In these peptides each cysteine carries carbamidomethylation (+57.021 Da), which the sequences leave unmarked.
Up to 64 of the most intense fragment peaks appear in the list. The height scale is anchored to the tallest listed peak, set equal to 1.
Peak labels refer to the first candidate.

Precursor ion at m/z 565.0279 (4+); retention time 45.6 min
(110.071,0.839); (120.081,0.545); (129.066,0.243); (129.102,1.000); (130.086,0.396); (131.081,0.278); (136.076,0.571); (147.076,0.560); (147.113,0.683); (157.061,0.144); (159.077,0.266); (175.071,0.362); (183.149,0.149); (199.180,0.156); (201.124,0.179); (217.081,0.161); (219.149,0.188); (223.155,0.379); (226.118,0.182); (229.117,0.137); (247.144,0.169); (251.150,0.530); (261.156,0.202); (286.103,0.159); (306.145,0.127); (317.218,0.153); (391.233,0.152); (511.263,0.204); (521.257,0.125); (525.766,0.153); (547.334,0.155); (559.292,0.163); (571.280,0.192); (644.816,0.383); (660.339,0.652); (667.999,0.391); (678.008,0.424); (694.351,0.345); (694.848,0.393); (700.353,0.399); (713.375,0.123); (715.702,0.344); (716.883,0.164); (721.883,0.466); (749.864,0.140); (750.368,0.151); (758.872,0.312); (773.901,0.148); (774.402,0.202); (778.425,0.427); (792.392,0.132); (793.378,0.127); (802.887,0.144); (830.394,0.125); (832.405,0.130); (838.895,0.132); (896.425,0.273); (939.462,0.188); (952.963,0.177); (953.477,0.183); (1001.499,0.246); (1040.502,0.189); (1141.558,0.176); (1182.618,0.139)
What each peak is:
- 147.11: y1
- 896.43: y15++
- 952.96: y16++
- 1001.50: y17++
- 668.00: y17+++
- 159.08: b2
- 129.10: y1-H2O
- 130.09: y1-NH3
- 131.08: a2
- 110.07: H immonium
- 120.08: F immonium
- 136.08: Y immonium
Peptide: ASPPLEGSRFHYGFNSSYLK - 90%
Matched intensity: 32%
Cleavages seen: 5 of 19
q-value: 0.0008
Source protein: Epoxide hydrolase 1 (Ephx1, Q9D379)
Neutral mass: 2256.082 Da
Residues the ladder does not order: A1-S2, E6-L19

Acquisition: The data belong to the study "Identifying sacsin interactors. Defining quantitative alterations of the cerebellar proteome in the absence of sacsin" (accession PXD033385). The study covers Homo sapiens and Mus musculus. Conditions of this sample: strain: C57BL/6; material: cerebellum; genotype: Sacs knockout; extract: whole tissue lysate (8 M urea); method: Orbitrap Exploris 480. Proteins were subjected to digestion with trypsin. Peptides were fragmented with HCD.